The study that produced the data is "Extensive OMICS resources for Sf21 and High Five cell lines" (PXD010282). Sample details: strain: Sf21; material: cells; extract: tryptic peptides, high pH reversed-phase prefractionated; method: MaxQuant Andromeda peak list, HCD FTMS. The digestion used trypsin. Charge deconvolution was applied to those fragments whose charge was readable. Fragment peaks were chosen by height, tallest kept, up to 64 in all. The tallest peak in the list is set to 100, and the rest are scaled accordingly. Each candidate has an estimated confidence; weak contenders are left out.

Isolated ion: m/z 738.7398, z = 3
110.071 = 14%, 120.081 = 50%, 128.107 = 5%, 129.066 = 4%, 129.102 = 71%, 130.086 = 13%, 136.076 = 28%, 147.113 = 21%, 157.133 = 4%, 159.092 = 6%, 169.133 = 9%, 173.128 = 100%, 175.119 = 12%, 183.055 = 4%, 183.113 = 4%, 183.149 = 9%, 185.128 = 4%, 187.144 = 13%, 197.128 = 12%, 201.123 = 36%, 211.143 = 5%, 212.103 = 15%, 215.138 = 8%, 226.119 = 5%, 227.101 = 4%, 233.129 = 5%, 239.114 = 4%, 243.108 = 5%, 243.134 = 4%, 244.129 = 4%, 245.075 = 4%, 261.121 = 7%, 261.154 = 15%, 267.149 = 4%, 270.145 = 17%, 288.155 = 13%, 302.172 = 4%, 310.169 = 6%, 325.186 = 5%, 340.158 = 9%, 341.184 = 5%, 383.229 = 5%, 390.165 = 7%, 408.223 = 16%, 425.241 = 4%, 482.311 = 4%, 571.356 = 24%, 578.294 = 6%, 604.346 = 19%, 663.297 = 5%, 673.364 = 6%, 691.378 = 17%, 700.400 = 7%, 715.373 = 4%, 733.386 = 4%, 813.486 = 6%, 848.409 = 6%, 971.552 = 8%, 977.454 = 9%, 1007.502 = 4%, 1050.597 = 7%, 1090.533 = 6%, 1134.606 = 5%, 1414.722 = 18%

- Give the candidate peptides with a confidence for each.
  SISLTGLKPNLLEDEPVFNK
Match probability: 99%

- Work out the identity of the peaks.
  120.081 -> immonium F; 129.102 -> y1-18; 130.086 -> y1-17; 147.113 -> y1; 169.133 -> internal PV-28; 173.128 -> a2; 183.113 -> b2-18; 187.144 -> internal LT-28; 197.128 -> internal PV; 201.123 -> b2; 212.103 -> internal PN; 215.138 -> internal LT; 227.101 -> internal EP; 243.134 -> internal LE; 244.129 -> y2-17; 245.075 -> internal ED; 261.154 -> y2; 270.145 -> b3-18; 288.155 -> b3; 302.172 -> internal SLT; 325.186 -> internal PNL; 383.229 -> b4-18; 408.223 -> y3; 604.346 -> y5; 715.373 -> y6-18; 733.386 -> y6; 848.409 -> y7; 977.454 -> y8; 1090.533 -> y9; 1414.722 -> y12

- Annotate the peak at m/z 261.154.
  m/z 261.154 = y2; the last 2 residues (NK), charge 1+.

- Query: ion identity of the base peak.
  The ion a2 accounts for m/z 173.128: the first 2 residues (SI), charge 1+, minus CO.

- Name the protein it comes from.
  SFRICE_002341 (SFRICE_002341, A0A2H1W6W8, Spodoptera frugiperda), residues 67 to 86 (other genes whose proteins hold it: 1).